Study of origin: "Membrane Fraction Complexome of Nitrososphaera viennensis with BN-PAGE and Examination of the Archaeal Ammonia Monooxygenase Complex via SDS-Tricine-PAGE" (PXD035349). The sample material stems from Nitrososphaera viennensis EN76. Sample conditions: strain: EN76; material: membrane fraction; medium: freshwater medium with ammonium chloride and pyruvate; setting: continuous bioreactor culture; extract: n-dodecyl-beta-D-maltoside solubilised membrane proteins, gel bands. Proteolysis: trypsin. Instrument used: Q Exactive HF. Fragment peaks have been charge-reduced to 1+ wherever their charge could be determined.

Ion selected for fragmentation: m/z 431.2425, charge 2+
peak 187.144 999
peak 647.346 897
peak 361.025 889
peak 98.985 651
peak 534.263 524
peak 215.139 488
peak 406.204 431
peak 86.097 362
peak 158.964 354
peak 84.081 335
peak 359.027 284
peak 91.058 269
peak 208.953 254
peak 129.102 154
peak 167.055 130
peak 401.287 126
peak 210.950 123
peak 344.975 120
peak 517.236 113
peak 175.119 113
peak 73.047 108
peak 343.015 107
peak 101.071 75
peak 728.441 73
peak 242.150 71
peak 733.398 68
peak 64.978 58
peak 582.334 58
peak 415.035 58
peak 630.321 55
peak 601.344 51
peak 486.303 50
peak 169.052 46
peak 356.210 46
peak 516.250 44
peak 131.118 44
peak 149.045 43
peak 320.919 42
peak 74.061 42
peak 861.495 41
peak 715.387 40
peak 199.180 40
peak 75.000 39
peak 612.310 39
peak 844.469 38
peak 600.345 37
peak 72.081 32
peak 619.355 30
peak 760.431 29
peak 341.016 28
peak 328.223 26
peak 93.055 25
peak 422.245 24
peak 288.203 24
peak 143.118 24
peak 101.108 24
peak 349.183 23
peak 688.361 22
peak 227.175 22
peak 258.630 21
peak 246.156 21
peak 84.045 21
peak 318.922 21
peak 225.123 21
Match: TLLQGSSR (confident)
Chemical formula: C35H64N12O13
Calculated mass: 860.4716 Da
Protein: Uncharacterized protein (NVIE_005910, A0A060HGU1)
Residues: 784-791
Organism: Nitrososphaera viennensis
Observed mass: 860.470 Da
Order not fixed by the main ion series: none
Interpreted peaks:
- 187.14: a2
- 647.35: y6
- 534.26: y5
- 215.14: b2
- 406.20: y4
- 86.10: immonium L/I
- 517.24: y5-17
- 175.12: y1
- 101.07: immonium Q
- 242.15: internal LQ
- 630.32: y6-17
- 516.25: y5-18
- 74.06: a1
- 199.18: internal LL-28
- 760.43: y7
- 328.22: b3
- 349.18: y3
- 227.18: internal LL
- 258.63: y5-18^2+
- 84.05: immonium Q-17